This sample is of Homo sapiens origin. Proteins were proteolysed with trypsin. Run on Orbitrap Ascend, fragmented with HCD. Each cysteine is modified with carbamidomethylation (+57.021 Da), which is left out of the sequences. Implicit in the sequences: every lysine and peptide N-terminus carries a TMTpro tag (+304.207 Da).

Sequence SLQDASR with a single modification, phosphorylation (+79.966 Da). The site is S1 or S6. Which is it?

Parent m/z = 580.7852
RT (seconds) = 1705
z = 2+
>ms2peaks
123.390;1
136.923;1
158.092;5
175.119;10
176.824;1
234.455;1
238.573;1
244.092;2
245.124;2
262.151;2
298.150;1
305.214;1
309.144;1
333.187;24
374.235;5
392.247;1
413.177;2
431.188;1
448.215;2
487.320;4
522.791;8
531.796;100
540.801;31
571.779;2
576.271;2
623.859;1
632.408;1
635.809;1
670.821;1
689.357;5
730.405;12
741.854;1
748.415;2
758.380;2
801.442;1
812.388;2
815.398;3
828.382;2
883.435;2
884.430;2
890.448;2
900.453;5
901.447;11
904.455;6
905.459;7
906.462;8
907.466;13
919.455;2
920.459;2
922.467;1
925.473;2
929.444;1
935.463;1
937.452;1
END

It is S1, and not S6, that fits y2 at 262.151, y3 at 333.187 and y6 at 689.357. The residue carrying it is S1: S[Phospho]LQDASR.

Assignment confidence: 0.99
Annotated peaks: 158.092 (y1-NH3), 175.119 (y1), 244.092 (internal-QD), 245.124 (y2-NH3), 262.151 (y2), 305.214 (intact tag), 333.187 (y3), 431.188 (y4-NH3), 448.215 (y4), 487.320 (b2-H3PO4), 531.796 (parent-H3PO4²⁺), 571.779 (parent-H2O²⁺), 576.271 (y5), 689.357 (y6), 730.405 (b4-H3PO4), 801.442 (b5-H3PO4), 828.382 (b4)